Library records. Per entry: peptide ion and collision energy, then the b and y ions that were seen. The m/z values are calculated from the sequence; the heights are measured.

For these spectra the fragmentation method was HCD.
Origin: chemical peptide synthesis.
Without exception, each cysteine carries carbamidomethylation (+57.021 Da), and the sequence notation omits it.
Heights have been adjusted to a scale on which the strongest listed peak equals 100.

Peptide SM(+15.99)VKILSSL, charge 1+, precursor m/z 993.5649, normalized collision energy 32
[775.438,13] [b7]
[688.406,17] [b6]
[660.429,19] [y6]
[575.322,84] [b5]
[462.238,21] [b4]
[334.143,77] [b3]
[235.075,100] [b2]

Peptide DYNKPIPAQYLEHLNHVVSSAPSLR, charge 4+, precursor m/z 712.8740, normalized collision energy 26
[1059.558,10] [y19^2]
[975.513,9] [y17^2]
[967.481,34] [b16^2]
[911.484,22] [y16^2]
[899.462,25] [b8]
[898.952,20] [b15^2]
[857.466,11] [y23^3]
[829.952,19] [y15^2]
[816.457,73] [y8]
[776.753,36] [y21^3]
[773.410,30] [y14^2]
[769.390,6] [b20^3]
[740.380,23] [b19^3]
[731.372,23] [b6]
[717.389,83] [y7]
[711.369,75] [b18^3]
[706.708,100] [y19^3]
[678.346,91] [b17^3]
[674.357,9] [y18^3]
[650.678,11] [y17^3]
[645.323,82] [b16^3]
[630.357,39] [y6]
[607.992,8] [y16^3]
[595.796,8] [b10^2]
[543.325,12] [y5]
[514.264,7] [b9^2]
[472.288,26] [y4]
[414.716,5] [b7^2]
[393.140,6] [b3]
[279.098,17] [b2]
[272.166,5] [y5^2]
[236.648,6] [y4^2]
[175.119,18] [y1]

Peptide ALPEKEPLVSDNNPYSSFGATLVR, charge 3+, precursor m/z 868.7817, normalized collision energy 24
[1726.839,1] [y16]
[1627.771,3] [y15]
[1540.739,1] [y14]
[1425.712,3] [y13]
[1407.711,29] [b13]
[1311.669,6] [y12]
[1293.668,6] [b12]
[1210.608,38] [y22^2]
[1197.626,89] [y11]
[1179.626,8] [b11]
[1162.082,2] [y21^2]
[1109.537,5] [b21^2]
[1100.573,24] [y10]
[1097.561,4] [y20^2]
[1064.599,4] [b10]
[1059.013,1] [b20^2]
[1033.513,1] [y19^2]
[1023.494,1] [b19^2]
[994.984,2] [b18^2]
[977.567,24] [b9]
[968.992,10] [y18^2]
[937.510,59] [y9]
[921.449,3] [b17^2]
[878.498,9] [b8]
[877.933,5] [b16^2]
[863.923,3] [y16^2]
[850.478,45] [y8]
[834.417,6] [b15^2]
[814.389,12] [y15^2]
[770.873,1] [y14^2]
[763.446,33] [y7]
[752.886,5] [b14^2]
[713.360,4] [y13^2]
[704.359,28] [b13^2]
[668.361,14] [b6]
[656.338,10] [y12^2]
[647.338,6] [b12^2]
[616.378,63] [y6]
[599.317,100] [y11^2]
[590.316,9] [b11^2]
[559.356,12] [y5]
[539.319,2] [b5]
[489.287,1] [b9^2]
[488.319,17] [y4]
[411.224,1] [b4]
[387.271,9] [y3]
[282.181,1] [b3]
[274.187,9] [y2]
[185.128,21] [b2]
[175.119,10] [y1]

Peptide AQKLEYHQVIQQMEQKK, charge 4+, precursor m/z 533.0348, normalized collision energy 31
[1210.658,4] [b10]
[1131.619,5] [y9]
[1097.574,5] [b9]
[1032.551,11] [y8]
[998.505,4] [b8]
[919.467,17] [y7]
[901.467,16] [y14^2]
[870.447,8] [b7]
[844.925,9] [y13^2]
[799.411,8] [b13^2]
[791.408,33] [y6]
[780.404,10] [y12^2]
[733.891,16] [b12^2]
[733.388,11] [b6]
[698.872,14] [y11^2]
[669.862,41] [b11^2]
[663.349,79] [y5]
[644.012,69] [y15^3]
[630.342,23] [y10^2]
[605.833,78] [b10^2]
[601.314,31] [y14^3]
[570.325,28] [b5]
[566.313,18] [y9^2]
[563.619,3] [y13^3]
[549.291,100] [b9^2]
[532.309,75] [y4]
[520.605,22] [y12^3]
[516.779,15] [y8^2]
[499.756,67] [b8^2]
[489.597,4] [b12^3]
[466.250,9] [y11^3]
[460.237,10] [y7^2]
[446.910,7] [b11^3]
[441.282,7] [b4]
[435.727,19] [b7^2]
[403.266,20] [y3]
[396.208,8] [y6^2]
[366.529,3] [b9^3]
[333.507,5] [b8^3]
[332.178,13] [y5^2]
[328.198,4] [b3]
[275.208,25] [y2]
[266.658,2] [y4^2]
[202.137,3] [y3^2]
[200.103,71] [b2]
[147.113,45] [y1]
[110.071,20] [imm(H)]